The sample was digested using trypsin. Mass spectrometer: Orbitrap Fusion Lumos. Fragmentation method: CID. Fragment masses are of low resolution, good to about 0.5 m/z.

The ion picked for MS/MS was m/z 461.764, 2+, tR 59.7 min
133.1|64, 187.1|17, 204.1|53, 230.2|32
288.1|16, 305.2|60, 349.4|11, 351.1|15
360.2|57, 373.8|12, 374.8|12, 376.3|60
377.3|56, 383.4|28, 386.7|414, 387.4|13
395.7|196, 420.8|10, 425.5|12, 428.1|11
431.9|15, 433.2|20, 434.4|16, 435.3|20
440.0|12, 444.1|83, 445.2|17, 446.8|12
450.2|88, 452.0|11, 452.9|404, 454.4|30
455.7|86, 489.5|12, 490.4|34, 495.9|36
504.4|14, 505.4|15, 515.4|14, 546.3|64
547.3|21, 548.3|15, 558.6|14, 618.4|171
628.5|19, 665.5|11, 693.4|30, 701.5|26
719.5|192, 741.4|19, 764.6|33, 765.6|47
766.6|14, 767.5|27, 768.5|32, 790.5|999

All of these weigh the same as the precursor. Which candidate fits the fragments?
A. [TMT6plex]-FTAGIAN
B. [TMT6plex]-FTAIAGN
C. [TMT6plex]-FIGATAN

Option C. Matches among the b and y ions: 8 for A, 6 for B and 11 for C.

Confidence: confident
Assignments: 133.1 is y1; 204.1 is y2; 305.2 is y3; 376.3 is y4; 377.3 is b1; 452.9 is parent-H2O^2+; 490.4 is b2; 546.3 is y6; 547.3 is b3; 618.4 is b4; 701.5 is b5-H2O; 719.5 is b5; 790.5 is b6